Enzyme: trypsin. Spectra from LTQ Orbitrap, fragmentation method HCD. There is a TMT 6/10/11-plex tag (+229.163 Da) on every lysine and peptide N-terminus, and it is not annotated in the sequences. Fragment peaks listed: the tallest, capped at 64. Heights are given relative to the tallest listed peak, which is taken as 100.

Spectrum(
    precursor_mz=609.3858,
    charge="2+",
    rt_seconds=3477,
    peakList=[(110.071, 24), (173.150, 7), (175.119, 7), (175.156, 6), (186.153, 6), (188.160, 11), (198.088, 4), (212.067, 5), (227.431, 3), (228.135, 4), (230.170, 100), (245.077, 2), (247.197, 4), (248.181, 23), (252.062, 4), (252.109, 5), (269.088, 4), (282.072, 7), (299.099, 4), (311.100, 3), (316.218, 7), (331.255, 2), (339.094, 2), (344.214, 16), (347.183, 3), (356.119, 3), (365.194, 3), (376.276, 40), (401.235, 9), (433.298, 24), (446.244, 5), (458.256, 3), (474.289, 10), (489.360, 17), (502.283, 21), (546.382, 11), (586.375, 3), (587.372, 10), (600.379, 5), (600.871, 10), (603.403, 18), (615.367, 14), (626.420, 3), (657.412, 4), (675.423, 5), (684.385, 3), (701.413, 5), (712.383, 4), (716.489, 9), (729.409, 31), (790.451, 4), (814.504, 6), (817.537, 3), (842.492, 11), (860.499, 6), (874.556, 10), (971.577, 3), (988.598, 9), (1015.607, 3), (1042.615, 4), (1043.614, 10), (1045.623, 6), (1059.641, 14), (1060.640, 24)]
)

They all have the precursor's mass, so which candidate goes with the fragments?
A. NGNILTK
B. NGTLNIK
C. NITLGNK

B.

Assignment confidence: 99%
Assignments: 376.276 = y1 +K | 489.360 = y2 +I | 603.403 = y3 +N | 716.489 = y4 +L | 817.537 = y5 +T | 874.556 = y6 +G | 344.214 = b1 +N | 401.235 = b2 +G | 502.283 = b3 +T | 615.367 = b4 +L | 729.409 = b5 +N | 842.492 = b6 +I | 586.375 = y3-NH3 | 712.383 = b5-NH3 | 316.218 = a1 | 474.289 = a3 | 587.372 = a4 | 701.413 = a5 | 814.504 = a6 | 600.379 = precursor-H2O++ | 600.871 = precursor-NH3++ | 230.170 = tag ion